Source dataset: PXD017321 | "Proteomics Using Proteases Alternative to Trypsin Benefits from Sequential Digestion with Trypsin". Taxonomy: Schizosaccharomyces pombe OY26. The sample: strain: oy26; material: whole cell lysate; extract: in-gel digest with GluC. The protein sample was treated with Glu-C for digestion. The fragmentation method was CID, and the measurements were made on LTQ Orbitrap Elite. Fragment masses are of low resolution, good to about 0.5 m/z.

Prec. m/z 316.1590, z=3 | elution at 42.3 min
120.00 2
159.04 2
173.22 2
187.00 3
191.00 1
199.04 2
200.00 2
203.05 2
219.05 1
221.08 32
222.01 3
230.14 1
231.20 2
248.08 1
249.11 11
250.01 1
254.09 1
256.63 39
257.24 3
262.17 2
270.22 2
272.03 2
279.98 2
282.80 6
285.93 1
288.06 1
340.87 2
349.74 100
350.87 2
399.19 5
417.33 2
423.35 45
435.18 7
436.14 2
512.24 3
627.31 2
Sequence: TFADIHKD
Reliability: 0.99
Molecular formula: C42H63N11O14
Calculated mass: 945.4556 Da
Precursor error: -0.4 ppm
Share of listed intensity explained: 84%
Bonds covered: 4 of 7
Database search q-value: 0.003
From protein: Pdp3-interacting factor 1 (ptf1, Q9P6N2)
Taxon: Schizosaccharomyces pombe
Neutral mass: 945.455 Da
Cleavage: one end was not made by the enzyme
Order not fixed by the main ion series: A3-D4, H6-D8
Annotated peaks: 221.08 (a2), 249.11 (b2), 256.63 (y4^2), 282.80 (y7^3), 349.74 (y6^2), 399.19 (y3), 423.35 (y7^2), 435.18 (b4), 436.14 (b4 M+1), 512.24 (y4)